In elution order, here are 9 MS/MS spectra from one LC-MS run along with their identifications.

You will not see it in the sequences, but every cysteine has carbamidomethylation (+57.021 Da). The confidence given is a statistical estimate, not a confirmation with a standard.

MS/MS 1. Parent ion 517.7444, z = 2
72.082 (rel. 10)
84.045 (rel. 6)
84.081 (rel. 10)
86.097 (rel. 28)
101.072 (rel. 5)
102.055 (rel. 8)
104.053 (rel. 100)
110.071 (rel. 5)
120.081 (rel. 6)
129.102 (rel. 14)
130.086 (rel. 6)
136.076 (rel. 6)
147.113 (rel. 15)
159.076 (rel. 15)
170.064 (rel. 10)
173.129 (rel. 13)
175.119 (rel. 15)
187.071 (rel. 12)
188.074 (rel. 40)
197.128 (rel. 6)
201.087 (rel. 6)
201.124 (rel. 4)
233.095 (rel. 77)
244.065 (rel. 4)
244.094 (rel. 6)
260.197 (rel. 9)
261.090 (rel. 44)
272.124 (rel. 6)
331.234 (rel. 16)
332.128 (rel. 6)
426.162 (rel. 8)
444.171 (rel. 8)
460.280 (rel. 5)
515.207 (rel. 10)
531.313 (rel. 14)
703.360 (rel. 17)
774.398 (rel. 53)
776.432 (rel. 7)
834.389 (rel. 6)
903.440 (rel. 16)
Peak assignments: 147.113 y1, 260.197 y2, 331.234 y3, 460.280 y4, 531.313 y5, 703.360 y7, 774.398 y8, 903.440 y9, 261.090 b2, 332.128 b3, 129.102 y1-H2O, 130.086 y1-NH3, 233.095 a2, 159.076 internal DA-CO, 187.071 internal DA, 201.087 internal EA, 244.094 internal AGD, 272.124 internal AEA, 84.045 E-H2O immonium, 84.081 K-NH3 immonium, 86.097 L/I immonium, 102.055 E immonium, 104.053 M immonium
Ranked matches:
  MEAGDAEALK, 99%

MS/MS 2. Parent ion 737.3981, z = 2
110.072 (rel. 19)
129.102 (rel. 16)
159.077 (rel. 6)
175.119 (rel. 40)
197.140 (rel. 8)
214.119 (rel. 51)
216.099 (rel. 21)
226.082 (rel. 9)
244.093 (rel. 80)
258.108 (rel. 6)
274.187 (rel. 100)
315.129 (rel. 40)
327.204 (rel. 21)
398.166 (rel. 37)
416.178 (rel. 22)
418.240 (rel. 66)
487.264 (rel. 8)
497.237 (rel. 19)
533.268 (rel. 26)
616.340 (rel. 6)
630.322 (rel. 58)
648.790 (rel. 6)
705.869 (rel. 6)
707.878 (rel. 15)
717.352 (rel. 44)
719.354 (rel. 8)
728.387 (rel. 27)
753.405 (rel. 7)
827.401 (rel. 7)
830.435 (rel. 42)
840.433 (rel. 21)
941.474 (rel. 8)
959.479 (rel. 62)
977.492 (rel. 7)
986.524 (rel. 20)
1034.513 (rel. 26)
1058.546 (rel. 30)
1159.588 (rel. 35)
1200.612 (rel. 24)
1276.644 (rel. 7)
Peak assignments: 175.119 y1, 274.187 y2, 616.340 y6, 753.405 y7, 840.433 y8, 977.492 y9, 1034.513 y10, 214.119 b2, 327.204 b3, 1200.612 b12, 959.479 y9-H2O, 110.072 H immonium
Ranked matches:
  VNLIGHSHGGLDVR, 99%
Probably mixed in: NEATVELSPDAATR (2+, m/z 737.36): 244.093 b2, 315.129 b3, 416.178 b4, 418.240 y4, 533.268 y5, 630.322 y6, 717.352 y7, 830.435 y8, 1058.546 y10, 1159.588 y11

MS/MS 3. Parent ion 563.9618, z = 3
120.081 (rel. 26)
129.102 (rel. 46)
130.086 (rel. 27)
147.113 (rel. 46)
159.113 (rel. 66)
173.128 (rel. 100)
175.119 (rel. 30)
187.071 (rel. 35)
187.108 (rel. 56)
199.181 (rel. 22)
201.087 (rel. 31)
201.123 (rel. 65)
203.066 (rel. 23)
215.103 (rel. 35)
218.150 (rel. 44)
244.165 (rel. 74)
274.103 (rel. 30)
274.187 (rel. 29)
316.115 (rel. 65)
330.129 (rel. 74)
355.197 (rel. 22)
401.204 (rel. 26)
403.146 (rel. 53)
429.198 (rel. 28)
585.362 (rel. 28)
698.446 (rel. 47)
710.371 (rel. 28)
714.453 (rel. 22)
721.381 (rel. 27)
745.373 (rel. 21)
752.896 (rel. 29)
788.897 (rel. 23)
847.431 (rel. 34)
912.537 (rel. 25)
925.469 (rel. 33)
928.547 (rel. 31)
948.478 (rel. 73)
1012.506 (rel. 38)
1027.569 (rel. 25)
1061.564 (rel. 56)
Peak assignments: 147.113 y1, 218.150 y2, 159.113 y3^2+, 710.371 y6, 847.431 y7, 948.478 y8, 1061.564 y9, 745.373 y13^2+, 788.897 y14^2+, 201.123 b2, 129.102 y1-H2O, 130.086 y1-NH3, 173.128 a2, 274.103 internal SDA, 316.115 internal DAE, 401.204 internal ETVA, 403.146 internal SDAE, 429.198 internal DAEI
Ranked matches:
  LSDAEIITHYETVAK, 99%

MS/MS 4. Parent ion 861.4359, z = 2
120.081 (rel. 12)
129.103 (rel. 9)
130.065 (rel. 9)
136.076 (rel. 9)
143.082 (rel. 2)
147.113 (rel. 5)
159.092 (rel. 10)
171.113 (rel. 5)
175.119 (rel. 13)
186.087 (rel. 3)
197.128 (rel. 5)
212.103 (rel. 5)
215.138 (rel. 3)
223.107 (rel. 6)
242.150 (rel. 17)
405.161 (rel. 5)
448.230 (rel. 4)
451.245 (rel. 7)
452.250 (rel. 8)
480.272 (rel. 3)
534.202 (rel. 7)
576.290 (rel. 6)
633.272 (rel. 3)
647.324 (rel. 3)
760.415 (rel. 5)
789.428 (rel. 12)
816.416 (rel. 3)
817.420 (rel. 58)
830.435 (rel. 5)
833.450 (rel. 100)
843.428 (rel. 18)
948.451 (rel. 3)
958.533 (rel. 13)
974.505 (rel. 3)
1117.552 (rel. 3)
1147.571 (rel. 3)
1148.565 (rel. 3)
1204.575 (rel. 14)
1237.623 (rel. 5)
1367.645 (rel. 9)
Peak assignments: 175.119 y1, 448.230 y3, 576.290 y5, 647.324 y6, 760.415 y7, 1117.552 y10, 1204.575 y11, 1367.645 y12, 143.082 b2, 242.150 b3, 136.076 Y immonium, 159.092 W immonium
Ranked matches:
  AAVLYSQNDLAGAWSR, 99%

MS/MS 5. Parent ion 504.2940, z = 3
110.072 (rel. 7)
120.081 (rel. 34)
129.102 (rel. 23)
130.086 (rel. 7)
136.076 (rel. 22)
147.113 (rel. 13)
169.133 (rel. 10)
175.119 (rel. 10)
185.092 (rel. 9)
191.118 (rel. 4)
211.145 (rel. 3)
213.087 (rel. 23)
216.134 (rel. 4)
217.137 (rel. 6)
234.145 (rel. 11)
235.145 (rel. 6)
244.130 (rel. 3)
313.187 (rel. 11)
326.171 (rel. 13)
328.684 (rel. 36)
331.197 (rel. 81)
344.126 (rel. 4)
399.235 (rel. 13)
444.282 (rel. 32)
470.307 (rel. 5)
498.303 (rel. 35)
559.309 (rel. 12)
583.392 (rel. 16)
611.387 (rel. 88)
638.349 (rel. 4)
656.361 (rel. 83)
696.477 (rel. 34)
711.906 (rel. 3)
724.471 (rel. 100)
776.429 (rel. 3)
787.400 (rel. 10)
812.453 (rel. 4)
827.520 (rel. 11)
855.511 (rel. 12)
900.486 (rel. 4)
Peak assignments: 147.113 y1, 234.145 y2, 331.197 y3, 444.282 y4, 559.309 y5, 656.361 y6, 328.684 y6^2+, 787.400 y7, 900.486 y8, 399.235 b3, 498.303 b4, 611.387 b5, 724.471 b6, 855.511 b7, 129.102 y1-H2O, 130.086 y1-NH3, 216.134 y2-H2O, 313.187 y3-H2O, 638.349 y6-H2O, 191.118 b3-H2O^2+, 470.307 a4, 583.392 a5, 696.477 a6, 827.520 a7, 185.092 internal PS, 211.145 internal LP, 213.087 internal PD, 326.171 internal PDL, 344.126 internal MPD
Ranked matches:
  RIEVLLMPDLPSK, 99%

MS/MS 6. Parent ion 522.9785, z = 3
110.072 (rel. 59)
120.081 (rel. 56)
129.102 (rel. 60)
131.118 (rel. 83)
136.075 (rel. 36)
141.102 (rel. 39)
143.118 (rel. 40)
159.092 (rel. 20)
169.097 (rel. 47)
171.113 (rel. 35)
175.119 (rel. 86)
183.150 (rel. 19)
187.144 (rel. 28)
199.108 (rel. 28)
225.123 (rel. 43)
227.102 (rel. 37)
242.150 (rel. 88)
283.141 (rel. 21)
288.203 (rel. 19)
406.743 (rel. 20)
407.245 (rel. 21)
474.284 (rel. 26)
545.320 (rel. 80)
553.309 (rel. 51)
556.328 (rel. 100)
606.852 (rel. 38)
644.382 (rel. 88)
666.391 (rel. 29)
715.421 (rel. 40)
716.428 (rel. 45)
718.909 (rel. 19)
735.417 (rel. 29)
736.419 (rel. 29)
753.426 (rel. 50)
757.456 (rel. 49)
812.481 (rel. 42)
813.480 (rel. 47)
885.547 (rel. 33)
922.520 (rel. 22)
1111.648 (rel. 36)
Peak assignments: 175.119 y1, 757.456 y6, 885.547 y7, 1111.648 y9, 556.328 y9^2+, 606.852 y10^2+, 242.150 b2, 718.909 y12-NH3^2+, 225.123 b2-NH3
Ranked matches:
  LQLTPEKLEQLVR, 99%

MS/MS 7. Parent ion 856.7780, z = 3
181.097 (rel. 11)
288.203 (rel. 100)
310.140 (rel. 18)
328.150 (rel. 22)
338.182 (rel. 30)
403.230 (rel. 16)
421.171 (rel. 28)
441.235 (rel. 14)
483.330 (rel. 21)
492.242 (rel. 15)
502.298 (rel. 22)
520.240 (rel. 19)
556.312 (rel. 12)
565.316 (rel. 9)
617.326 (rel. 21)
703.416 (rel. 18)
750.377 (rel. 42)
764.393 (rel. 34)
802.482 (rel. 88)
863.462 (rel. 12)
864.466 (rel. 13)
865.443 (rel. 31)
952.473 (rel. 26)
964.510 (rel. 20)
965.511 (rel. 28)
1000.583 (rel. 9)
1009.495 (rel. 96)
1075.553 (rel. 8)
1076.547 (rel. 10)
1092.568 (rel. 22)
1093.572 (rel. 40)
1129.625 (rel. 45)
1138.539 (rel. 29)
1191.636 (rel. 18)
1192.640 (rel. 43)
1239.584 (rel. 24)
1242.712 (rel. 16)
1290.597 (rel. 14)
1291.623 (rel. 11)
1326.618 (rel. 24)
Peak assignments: 288.203 y2, 403.230 y3, 502.298 y4, 617.326 y5, 764.393 y6, 865.443 y7, 952.473 y8, 1009.495 y9, 1138.539 y10, 1239.584 y11, 1326.618 y12, 483.330 b5, 703.416 b7, 802.482 b8, 1000.583 b10, 1129.625 b11, 565.316 b11^2+, 1242.712 b12, 556.312 b11-H2O^2+, 310.140 internal PTE-H2O, 328.150 internal PTE, 441.235 internal PTEL
Ranked matches:
  KAIGIGYVPTELSTEGSTFDVDIR, 99%
Probably mixed in: TGFDVVQTLPLSDYR (2+, m/z 855.94): 338.182 y2, 421.171 b4, 520.240 b5, 750.377 y6, 863.462 y7, 964.510 y8, 1092.568 y9, 1191.636 y10

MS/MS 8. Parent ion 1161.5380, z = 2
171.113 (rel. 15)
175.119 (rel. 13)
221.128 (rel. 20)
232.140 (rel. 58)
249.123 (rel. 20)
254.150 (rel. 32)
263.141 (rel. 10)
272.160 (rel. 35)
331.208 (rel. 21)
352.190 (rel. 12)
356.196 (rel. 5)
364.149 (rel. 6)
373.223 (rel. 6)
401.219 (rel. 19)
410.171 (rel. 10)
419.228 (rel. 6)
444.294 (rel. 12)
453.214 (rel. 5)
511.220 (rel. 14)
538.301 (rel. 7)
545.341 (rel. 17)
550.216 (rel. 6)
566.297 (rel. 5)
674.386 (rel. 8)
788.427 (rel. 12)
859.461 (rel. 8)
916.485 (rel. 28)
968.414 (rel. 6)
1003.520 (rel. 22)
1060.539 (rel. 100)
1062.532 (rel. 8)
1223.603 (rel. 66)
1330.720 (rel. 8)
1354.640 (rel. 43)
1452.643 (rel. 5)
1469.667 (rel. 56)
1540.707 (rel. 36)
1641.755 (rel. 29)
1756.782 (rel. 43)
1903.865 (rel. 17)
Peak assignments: 175.119 y1, 232.140 y2, 331.208 y3, 444.294 y4, 545.341 y5, 674.386 y6, 788.427 y7, 859.461 y8, 916.485 y9, 1003.520 y10, 1060.539 y11, 1223.603 y12, 1354.640 y13, 1469.667 y14, 1540.707 y15, 1641.755 y16, 1756.782 y17, 1903.865 y18, 171.113 b2, 272.160 b3, 419.228 b4, 566.297 b5, 1452.643 y14-NH3, 254.150 b3-H2O, 401.219 b4-H2O, 538.301 a5, 221.128 internal TF-CO, 249.123 internal TF, 364.149 internal FDT, 410.171 internal FFD, 511.220 internal TFFD
Ranked matches:
  GITFFDTADMYGSGANETLVGR, 99%

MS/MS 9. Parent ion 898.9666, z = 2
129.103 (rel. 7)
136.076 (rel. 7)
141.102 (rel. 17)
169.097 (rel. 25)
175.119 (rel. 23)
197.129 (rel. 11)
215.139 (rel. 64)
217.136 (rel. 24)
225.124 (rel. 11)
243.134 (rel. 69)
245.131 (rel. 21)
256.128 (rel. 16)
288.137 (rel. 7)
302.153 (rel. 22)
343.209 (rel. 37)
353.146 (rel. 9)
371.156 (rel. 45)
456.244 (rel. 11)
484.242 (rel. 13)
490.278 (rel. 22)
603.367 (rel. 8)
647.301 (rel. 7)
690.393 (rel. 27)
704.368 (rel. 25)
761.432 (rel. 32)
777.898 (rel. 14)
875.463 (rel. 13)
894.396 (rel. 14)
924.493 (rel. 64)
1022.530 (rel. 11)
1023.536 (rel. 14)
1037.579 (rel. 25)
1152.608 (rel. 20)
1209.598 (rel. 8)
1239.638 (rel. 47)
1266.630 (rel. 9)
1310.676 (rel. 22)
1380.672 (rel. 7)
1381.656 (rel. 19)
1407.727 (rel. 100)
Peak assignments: 175.119 y1, 343.209 y3, 490.278 y4, 603.367 y5, 690.393 y6, 761.432 y7, 924.493 y8, 1037.579 y9, 1152.608 y10, 1239.638 y11, 1310.676 y12, 1407.727 y13, 704.368 y13^2+, 777.898 y14^2+, 243.134 b2, 225.124 b2-H2O, 215.139 a2, 141.102 internal PA-CO, 169.097 internal PA, 245.131 internal FP, 256.128 internal PAS, 371.156 internal PASD, 484.242 internal PASDI, 647.301 internal PASDIY, 136.076 Y immonium
Ranked matches:
  ELFPASDIYASLFPAR, 99%

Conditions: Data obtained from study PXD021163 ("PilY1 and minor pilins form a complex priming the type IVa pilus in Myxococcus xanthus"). Sample: Myxococcus xanthus DK 1622. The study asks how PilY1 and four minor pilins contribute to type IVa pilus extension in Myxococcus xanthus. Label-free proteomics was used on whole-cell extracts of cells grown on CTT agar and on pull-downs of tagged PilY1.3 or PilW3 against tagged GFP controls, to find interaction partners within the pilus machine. Experimental condition: strain: DK1622 derivative. Peptides were produced with trypsin as the protease. Acquisition was done on Q Exactive.